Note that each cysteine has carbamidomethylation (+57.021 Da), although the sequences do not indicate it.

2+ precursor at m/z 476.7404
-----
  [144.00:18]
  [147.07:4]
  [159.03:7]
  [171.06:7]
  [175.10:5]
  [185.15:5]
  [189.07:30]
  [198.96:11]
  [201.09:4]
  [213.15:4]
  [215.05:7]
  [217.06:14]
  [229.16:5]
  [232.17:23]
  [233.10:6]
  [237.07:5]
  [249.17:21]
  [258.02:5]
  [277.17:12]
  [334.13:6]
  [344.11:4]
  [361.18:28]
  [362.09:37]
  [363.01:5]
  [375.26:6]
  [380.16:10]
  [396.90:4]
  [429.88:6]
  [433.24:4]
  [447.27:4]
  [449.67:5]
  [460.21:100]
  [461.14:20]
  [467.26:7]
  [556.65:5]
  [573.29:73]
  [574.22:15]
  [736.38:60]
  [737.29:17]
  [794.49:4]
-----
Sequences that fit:
* DTYLVEGR, probability 0.99
Precursor error: +0.1 ppm; Intensity explained: 73%; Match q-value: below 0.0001; Observed mass: 951.466 Da; Order not fixed by the main ion series: D1-T2
Fragment ions:
- 175.10: y1+
- 232.17: y2+
- 361.18: y3+
- 460.21: y4+
- 573.29: y5+
- 736.38: y6+
- 217.06: b2+
- 380.16: b3+
- 215.05: y2-NH3+
- 344.11: y3-NH3+
- 198.96: b2-H2O+
- 362.09: b3-H2O+
- 189.07: a2+
- 363.01: b3-H2O+ M+1
- 461.14: y4+ M+1
- 737.29: y6+ M+1

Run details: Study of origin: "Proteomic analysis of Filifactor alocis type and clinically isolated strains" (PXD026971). The sample comes from Filifactor alocis. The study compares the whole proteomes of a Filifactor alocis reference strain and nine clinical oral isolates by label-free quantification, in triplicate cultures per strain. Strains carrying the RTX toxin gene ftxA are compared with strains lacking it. The sample: material: cells; medium: fastidious anaerobe agar; time: 3 days; extract: tryptic digest (PreOmics iST). Digestion was done with trypsin. Data were collected with HCD fragmentation on Orbitrap Fusion. MS2 resolution: low (0.5 m/z tolerance).